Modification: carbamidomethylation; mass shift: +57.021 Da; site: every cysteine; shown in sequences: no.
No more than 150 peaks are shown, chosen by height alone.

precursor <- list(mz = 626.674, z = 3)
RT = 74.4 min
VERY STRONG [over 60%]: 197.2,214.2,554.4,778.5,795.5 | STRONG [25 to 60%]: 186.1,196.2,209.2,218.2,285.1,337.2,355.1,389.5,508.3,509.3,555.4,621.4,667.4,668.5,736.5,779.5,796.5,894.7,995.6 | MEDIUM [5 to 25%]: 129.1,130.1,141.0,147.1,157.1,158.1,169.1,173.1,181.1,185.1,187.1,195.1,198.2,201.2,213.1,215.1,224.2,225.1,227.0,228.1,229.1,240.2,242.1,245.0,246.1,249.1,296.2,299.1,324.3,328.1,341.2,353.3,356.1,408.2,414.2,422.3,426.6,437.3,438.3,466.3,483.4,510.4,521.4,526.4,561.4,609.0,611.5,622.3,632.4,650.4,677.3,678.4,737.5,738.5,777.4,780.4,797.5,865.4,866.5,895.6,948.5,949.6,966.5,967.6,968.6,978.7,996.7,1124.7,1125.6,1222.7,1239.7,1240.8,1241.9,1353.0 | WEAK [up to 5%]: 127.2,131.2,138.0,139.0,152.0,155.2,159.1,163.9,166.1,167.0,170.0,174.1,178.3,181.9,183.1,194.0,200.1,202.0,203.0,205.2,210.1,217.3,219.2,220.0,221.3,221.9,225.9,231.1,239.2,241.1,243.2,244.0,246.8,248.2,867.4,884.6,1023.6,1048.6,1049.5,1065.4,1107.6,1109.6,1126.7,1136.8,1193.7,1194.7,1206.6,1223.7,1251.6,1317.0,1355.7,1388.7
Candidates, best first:
* QLVNALDETVQLAQHAK, 99%
Chemical formula: C81H136N24O27; Theoretical neutral mass: 1877.0007 Da; Intensity explained: 48%; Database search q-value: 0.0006; Protein match: Putative peptidase domain-containing protein (FOXG_11712, A0A0J9WR72); Location: 92-108; Order not fixed by the main ion series: Q1-L2, N4-A5
Assignments:
147.1,y1
218.2,y2
355.1,y3
483.4,y4
554.4,y5
667.4,y6
795.5,y7
894.7,y8
995.6,y9
1124.7,y10
1239.7,y11
414.2,y11^3+
242.1,b2
341.2,b3
526.4,b5
200.1,y2-H2O
201.2,y2-NH3
337.2,y3-H2O
466.3,y4-NH3
650.4,y6-NH3
778.5,y7-NH3
1107.6,y10-NH3
224.2,b2-H2O
324.3,b3-NH3
437.3,b4-H2O
508.3,b5-H2O
736.5,b7-H2O
966.5,b9-H2O
1193.7,b11-H2O
214.2,a2
611.5,y11-H2O^2+ or a6
356.1,y3 M+1
555.4,y5 M+1
779.5,y7-NH3 M+1
796.5,y7 M+1
895.6,y8 M+1
967.6,b9-H2O M+1
996.7,y9 M+1

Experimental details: The sample material stems from Fusarium oxysporum f. sp. lycopersici 4287. Conditions of this sample: strain: 4287; extract: secreted proteins, 3 kDa cutoff concentrate, in-gel trypsin digest. Proteolysis: trypsin. Analysis was carried out on LTQ Orbitrap Elite. Fragments were measured at unit resolution, so match them within 0.5 m/z.